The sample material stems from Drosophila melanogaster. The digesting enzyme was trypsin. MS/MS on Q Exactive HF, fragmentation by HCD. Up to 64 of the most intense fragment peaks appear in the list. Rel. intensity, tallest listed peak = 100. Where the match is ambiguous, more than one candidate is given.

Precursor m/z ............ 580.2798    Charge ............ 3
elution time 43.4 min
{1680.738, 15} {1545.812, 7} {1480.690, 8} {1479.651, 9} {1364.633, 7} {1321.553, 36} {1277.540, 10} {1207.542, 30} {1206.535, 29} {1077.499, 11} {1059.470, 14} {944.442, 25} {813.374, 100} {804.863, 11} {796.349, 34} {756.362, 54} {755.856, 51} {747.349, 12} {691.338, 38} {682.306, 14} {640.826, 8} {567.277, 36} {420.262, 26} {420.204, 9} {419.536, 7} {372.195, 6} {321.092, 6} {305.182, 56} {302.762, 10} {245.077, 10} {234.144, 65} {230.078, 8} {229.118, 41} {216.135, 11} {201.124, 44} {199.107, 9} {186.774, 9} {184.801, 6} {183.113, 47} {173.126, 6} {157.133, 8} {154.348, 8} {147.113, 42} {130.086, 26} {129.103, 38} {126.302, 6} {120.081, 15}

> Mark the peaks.
y1 at 147.113; y2 at 234.144; y3 at 305.182; y4 at 420.204; y5 at 567.277; y6 at 682.306; y7 at 796.349; y12(2+) at 691.338; y13(2+) at 755.856; y14(2+) at 813.374; b2 at 229.118; y1-H2O at 129.103; y1-NH3 at 130.086; y2-H2O at 216.135; y12-NH3 at 1364.633; y13-NH3(2+) at 747.349; y14-NH3(2+) at 804.863; a2 at 201.124; int. ND at 230.078; int. DE at 245.077; imm F at 120.081; y13(2+) iso1 at 756.362

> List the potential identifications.
LDETNRTLNDFDASK
Confidence: 99%